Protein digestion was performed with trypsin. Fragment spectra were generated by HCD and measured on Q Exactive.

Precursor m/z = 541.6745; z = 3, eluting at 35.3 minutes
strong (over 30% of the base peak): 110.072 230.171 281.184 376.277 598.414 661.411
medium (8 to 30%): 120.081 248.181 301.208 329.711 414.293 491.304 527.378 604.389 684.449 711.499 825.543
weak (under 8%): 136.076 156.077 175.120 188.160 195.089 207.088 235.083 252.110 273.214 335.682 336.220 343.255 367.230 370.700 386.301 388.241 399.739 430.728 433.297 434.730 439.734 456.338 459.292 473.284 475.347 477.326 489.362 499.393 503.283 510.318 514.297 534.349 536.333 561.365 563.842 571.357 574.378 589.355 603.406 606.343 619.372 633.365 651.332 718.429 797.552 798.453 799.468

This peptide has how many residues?
The peptide has 11 residues.

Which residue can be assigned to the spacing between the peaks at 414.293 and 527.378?
Gap of 113.085 observed, consistent with residue mass 113.084 for leucine or isoleucine (L/I).

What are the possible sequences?
- (tmt)-ALLALNHGLDK(tmt)	0.99

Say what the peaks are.
| m/z | ion |
|---|---|
| 110.072 | Imm-H |
| 376.277 | y1+ |
| 230.171 | cleaved tag |
| 598.414 | b4+ |
| 661.411 | y4+ |
| 527.378 | b3+ |
| 491.304 | y2+ |
| 414.293 | b2+ |
| 711.499 | b5+ |
| 825.543 | b6+ |
| 604.389 | y3+ |
| 301.208 | b1+ |
| 399.739 | y5++ |
| 195.089 | HG internal |
| 273.214 | a1+ |
| 797.552 | a6+ |
| 386.301 | a2+ |
| 252.110 | NH internal |
| 510.318 | b8++ |

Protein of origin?
Stromal interaction molecule 1 (STIM1, Q13586), residues 582 to 592.

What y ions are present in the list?
y1, y2, y3, y4 and y5.

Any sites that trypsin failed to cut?
Missed cleavages: none.